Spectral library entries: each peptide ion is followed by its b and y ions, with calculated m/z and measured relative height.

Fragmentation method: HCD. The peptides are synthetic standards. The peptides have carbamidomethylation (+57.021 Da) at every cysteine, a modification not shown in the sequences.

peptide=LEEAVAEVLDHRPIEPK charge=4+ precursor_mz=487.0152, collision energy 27
- mz 991.532 abund 3 (y8)
- mz 876.505 abund 6 (y7)
- mz 841.430 abund 4 (b8)
- mz 787.438 abund 19 (y14^2)
- mz 751.920 abund 28 (y13^2)
- mz 742.362 abund 9 (b7)
- mz 739.446 abund 3 (y6)
- mz 730.381 abund 9 (b13^2)
- mz 702.386 abund 100 (y12^2)
- mz 666.867 abund 54 (y11^2)
- mz 613.319 abund 8 (b6)
- mz 611.323 abund 8 (y16^3)
- mz 602.346 abund 59 (y10^2)
- mz 583.345 abund 3 (y5)
- mz 568.309 abund 19 (y15^3)
- mz 567.965 abund 3 (b15^3)
- mz 552.812 abund 56 (y9^2)
- mz 542.282 abund 12 (b5)
- mz 525.295 abund 10 (y14^3)
- mz 501.616 abund 13 (y13^3)
- mz 496.270 abund 22 (y8^2)
- mz 487.256 abund 64 (b13^3)
- mz 468.593 abund 23 (y12^3)
- mz 444.914 abund 3 (y11^3)
- mz 443.214 abund 13 (b4)
- mz 438.756 abund 31 (y7^2)
- mz 401.900 abund 11 (y10^3)
- mz 372.177 abund 8 (b3)
- mz 370.227 abund 2 (y6^2)
- mz 368.877 abund 6 (y9^3)
- mz 292.840 abund 3 (y7^3)
- mz 244.166 abund 43 (y2)
- mz 243.134 abund 42 (b2)
- mz 147.113 abund 6 (y1)

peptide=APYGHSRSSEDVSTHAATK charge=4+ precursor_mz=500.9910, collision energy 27
- mz 738.358 abund 7 (y14^2)
- mz 715.373 abund 11 (y7)
- mz 687.308 abund 7 (b13^2)
- mz 643.973 abund 53 (y18^3)
- mz 643.792 abund 12 (b12^2)
- mz 618.950 abund 7 (b18^3)
- mz 613.273 abund 7 (b6)
- mz 611.622 abund 100 (y17^3)
- mz 594.257 abund 28 (b11^2)
- mz 557.268 abund 39 (y16^3)
- mz 538.261 abund 26 (y15^3)
- mz 527.294 abund 8 (y5)
- mz 492.574 abund 11 (y14^3)
- mz 407.725 abund 22 (y8^2)
- mz 390.235 abund 12 (y4)
- mz 358.190 abund 10 (y7^2)
- mz 319.198 abund 10 (y3)
- mz 314.674 abund 6 (y6^2)
- mz 264.150 abund 7 (y5^2)
- mz 169.097 abund 26 (b2)
- mz 147.113 abund 8 (y1)

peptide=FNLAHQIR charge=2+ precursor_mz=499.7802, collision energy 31
- mz 851.485 abund 17 (y7)
- mz 824.441 abund 2 (b7)
- mz 737.442 abund 59 (y6)
- mz 711.357 abund 4 (b6)
- mz 624.358 abund 100 (y5)
- mz 583.299 abund 4 (b5)
- mz 553.320 abund 84 (y4)
- mz 446.240 abund 2 (b4)
- mz 426.246 abund 33 (y7^2)
- mz 416.262 abund 26 (y3)
- mz 375.203 abund 21 (b3)
- mz 369.224 abund 29 (y6^2)
- mz 312.682 abund 14 (y5^2)
- mz 288.203 abund 10 (y2)
- mz 277.164 abund 22 (y4^2)
- mz 262.119 abund 90 (b2)
- mz 175.119 abund 16 (y1)

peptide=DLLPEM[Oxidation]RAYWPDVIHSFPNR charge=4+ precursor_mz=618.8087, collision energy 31
- mz 1181.606 abund 6 (y10)
- mz 1084.553 abund 2 (y9)
- mz 969.526 abund 2 (y8)
- mz 879.447 abund 2 (y14^2)
- mz 870.458 abund 15 (y7)
- mz 757.374 abund 49 (y6)
- mz 748.705 abund 16 (y18^3)
- mz 711.011 abund 100 (y17^3)
- mz 684.346 abund 10 (y11^2)
- mz 678.660 abund 7 (y16^3)
- mz 635.646 abund 8 (y15^3)
- mz 620.315 abund 54 (y5)
- mz 618.307 abund 7 (b15^3)
- mz 591.307 abund 24 (y10^2)
- mz 533.283 abund 14 (y4)
- mz 485.267 abund 13 (y8^2)
- mz 435.733 abund 11 (y7^2)
- mz 394.540 abund 2 (y10^3)
- mz 386.215 abund 13 (y3)
- mz 379.191 abund 47 (y6^2)
- mz 342.202 abund 8 (b3)
- mz 229.118 abund 84 (b2)
- mz 175.119 abund 8 (y1)